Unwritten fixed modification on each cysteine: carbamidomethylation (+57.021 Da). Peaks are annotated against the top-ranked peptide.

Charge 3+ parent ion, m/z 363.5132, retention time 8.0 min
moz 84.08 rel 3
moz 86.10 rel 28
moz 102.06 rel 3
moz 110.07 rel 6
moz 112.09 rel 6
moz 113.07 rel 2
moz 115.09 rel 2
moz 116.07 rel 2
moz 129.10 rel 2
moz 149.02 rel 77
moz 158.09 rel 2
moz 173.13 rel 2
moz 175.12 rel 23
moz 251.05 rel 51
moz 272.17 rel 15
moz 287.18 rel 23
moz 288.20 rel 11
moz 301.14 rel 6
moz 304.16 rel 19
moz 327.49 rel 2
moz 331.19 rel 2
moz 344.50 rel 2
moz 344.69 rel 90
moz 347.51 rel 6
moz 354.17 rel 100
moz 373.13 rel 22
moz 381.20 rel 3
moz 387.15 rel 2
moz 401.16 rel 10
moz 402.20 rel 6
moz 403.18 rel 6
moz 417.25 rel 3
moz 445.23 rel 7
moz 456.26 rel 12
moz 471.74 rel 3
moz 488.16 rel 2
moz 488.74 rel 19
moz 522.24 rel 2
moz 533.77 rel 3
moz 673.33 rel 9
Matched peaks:
ion	m/z
imm. L/I	86.10
imm. R-NH3	112.09
y1-NH3+	158.09
y1+	175.12
y5++	287.18
y2+	288.20
y6++	344.69
b4+	401.16
y7++	402.20
Call: GDLDDLDGLR (prob. 0.80) or something else (prob. 0.20)
Neutral mass: 1087.518 Da

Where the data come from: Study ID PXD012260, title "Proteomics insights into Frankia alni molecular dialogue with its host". Sample organism: Frankia alni ACN14a. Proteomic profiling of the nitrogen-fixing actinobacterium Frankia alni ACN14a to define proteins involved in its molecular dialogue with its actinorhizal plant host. Protein digestion was performed with trypsin. Instrument for these spectra: Q Exactive.